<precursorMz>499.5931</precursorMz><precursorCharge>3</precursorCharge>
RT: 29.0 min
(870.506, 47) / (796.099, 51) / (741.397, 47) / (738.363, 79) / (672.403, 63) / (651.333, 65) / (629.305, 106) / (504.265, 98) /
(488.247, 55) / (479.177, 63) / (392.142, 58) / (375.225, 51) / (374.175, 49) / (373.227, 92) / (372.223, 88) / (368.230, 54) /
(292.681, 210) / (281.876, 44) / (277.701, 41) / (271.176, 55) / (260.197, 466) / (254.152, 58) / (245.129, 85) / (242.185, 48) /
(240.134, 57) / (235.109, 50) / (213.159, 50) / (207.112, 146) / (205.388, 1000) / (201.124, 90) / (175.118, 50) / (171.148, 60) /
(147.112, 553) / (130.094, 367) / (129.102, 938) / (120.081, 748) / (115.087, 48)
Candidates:
#1 EKKPFESFEDLK (very high)
Modifications: none
Chemical formula: C69H105N15O22
Monoisotopic mass: 1495.7559 Da
Explained intensity: 54%
Backbone bonds with an ion: 6 of 11
Neutral mass: 1495.757 Da
Order not shown by the fragments: E1-E6
Fragment annotation: 147.11 [y1] | 260.20 [y2] | 375.23 [y3] | 504.27 [y4] | 651.33 [y5] | 738.36 [y6] | 129.10 [y1-H2O] | 242.19 [y2-H2O] | 240.13 [b2-H2O] | 368.23 [b3-H2O] | 741.40 [b6-H2O] | 488.25 [b8-H2O(2+)] | 392.14 [internal FED] | 479.18 [internal SFED] | 120.08 [F immonium]

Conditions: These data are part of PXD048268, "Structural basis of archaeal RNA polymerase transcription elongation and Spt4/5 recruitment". Taxonomy: Pyrococcus furiosus. Recorded for this sample: strain: HisOnly; material: His-tag affinity eluate from cell lysate; genotype: plasmid expressing 6xHis-tag only; treatment: pulldown bait: His-tag only (control); time: 12 hours growth; medium: half-strength SME with yeast extract, peptone, pyruvate; setting: 95 °C, anaerobic. Digest: trypsin. Mass spectrometer used: Q Exactive HF.